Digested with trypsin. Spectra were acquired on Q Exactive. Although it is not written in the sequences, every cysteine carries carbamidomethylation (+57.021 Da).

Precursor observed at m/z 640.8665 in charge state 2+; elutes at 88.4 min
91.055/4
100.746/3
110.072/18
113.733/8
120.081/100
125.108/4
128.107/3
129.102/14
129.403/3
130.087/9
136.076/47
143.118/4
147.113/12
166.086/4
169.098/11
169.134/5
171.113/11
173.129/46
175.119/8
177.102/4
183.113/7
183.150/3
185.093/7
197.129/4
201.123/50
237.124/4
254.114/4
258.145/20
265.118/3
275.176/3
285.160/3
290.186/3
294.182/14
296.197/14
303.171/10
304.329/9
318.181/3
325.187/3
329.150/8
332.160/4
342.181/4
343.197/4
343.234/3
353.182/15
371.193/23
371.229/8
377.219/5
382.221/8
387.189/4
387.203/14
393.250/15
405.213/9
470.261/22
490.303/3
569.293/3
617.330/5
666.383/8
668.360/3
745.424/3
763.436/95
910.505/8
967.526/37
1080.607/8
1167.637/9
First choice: LSLGFPSSVVFK - 99%
PTMs: none
Chemical formula: C62H97N13O16
Precursor error: +0.6 ppm
Share of listed intensity explained: 71%
Bond coverage: 9 of 11
Neutral mass: 1279.718 Da
Residues whose order the peaks leave open: S7-V9
Peak annotations:
120.081 → Imm-F
763.436 → y7
201.123 → b2
173.129 → a2
967.526 → y9
371.193 → int(PSSV)
470.261 → int(PSSVV)
258.145 → int(SLG)
393.250 → y3
129.102 → y1-H2O
296.197 → b3-H2O
294.182 → y2
147.113 → y1
171.113 → int(LG)
1167.637 → y11
405.213 → int(SLGF)
130.087 → y1-NH3
1080.607 → y10
666.383 → y6
910.505 → y8
371.229 → b4
382.221 → y7 2+
185.093 → int(PS)
183.113 → b2-H2O
617.330 → int(PSSVVF)
143.118 → int(LG-CO)
332.160 → int(FPS)
745.424 → y7-H2O
318.181 → int(LGF)
343.234 → a4